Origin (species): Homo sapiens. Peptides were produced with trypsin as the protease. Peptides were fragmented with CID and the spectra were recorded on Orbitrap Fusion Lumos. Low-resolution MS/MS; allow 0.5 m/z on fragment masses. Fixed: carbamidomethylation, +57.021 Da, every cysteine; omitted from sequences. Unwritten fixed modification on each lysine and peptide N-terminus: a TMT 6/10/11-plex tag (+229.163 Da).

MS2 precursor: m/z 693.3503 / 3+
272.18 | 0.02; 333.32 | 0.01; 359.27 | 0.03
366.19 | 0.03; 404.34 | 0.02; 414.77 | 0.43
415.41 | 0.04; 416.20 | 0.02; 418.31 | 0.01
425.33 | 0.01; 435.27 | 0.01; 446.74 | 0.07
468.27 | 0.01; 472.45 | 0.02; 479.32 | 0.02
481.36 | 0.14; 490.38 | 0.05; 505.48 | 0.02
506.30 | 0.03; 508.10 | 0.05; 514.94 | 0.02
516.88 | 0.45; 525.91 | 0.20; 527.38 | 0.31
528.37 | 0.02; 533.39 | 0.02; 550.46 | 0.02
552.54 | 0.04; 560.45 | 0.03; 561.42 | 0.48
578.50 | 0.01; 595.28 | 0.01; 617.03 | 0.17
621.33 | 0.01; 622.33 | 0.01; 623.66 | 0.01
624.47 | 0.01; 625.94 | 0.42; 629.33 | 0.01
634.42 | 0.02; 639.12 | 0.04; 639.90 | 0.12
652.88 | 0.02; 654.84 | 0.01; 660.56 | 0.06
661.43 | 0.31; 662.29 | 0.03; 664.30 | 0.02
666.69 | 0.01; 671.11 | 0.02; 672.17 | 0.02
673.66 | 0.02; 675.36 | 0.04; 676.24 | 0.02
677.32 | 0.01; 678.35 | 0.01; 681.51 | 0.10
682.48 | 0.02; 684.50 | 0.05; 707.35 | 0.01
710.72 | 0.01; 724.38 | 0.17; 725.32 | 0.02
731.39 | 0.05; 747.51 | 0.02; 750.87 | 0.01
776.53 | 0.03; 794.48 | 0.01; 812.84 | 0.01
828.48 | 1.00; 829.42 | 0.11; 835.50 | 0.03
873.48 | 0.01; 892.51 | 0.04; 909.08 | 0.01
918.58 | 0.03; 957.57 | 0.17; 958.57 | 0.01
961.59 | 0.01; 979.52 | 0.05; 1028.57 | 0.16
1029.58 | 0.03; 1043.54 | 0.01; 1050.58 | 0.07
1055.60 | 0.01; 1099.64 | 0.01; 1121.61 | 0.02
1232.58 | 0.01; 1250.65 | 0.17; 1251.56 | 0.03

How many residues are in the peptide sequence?
The peptide is 19 residues long.

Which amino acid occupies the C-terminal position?
Arginine, i.e. R.

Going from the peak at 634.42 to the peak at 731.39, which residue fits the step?
Peak-to-peak difference 96.97; matches proline (P), residue mass 97.05.

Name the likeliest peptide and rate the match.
{"EPAPPNGSAAEPPTEAASR": 0.99}

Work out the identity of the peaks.
mz,ion
828.48,y8
561.42,b10 2+
516.88,b9-H2O 2+
414.77,y8 2+
625.94,b11 2+
527.38,b3
525.91,b9 2+
617.03,b11-H2O 2+
1250.65,b11
957.57,y9
1028.57,y10
829.42,y8 isotope
1050.58,b9
979.52,b8
731.39,y7
892.51,b7
1251.56,b11 isotope
359.27,b1
776.53,y16 2+
1029.58,y10 isotope
366.19,y7 2+
835.50,b6
1121.61,b10
528.37,b3 isotope
514.94,y10 2+
634.42,y6
958.57,y9 isotope

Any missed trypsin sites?
No.

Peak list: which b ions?
b1, b3, b6, b7, b8, b9, b10 and b11.

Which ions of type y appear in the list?
y6, y7, y8, y9, y10 and y16.

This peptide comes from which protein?
Paralemmin-1 (PALM, O75781), residues 339 to 357.